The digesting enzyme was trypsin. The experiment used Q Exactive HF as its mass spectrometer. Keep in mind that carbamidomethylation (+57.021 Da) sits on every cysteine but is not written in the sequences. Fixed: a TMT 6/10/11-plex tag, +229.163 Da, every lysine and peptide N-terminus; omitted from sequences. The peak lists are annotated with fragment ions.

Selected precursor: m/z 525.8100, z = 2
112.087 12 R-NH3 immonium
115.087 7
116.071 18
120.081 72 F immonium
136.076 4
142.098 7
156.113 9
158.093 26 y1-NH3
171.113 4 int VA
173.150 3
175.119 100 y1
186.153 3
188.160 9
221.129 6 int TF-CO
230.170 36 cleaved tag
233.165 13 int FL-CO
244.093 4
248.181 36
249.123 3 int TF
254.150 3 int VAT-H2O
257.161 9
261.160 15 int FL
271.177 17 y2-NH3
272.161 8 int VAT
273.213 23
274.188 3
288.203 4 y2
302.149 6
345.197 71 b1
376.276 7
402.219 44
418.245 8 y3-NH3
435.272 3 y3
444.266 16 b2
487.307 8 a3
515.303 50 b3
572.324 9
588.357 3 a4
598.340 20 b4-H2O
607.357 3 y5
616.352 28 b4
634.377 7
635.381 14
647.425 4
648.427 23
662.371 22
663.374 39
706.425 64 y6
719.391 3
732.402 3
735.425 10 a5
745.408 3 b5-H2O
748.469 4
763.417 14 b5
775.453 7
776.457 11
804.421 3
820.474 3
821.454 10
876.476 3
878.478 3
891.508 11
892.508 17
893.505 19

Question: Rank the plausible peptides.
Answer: DVATFLR
Assignment confidence: strong

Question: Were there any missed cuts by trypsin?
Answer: Missed sites: 0.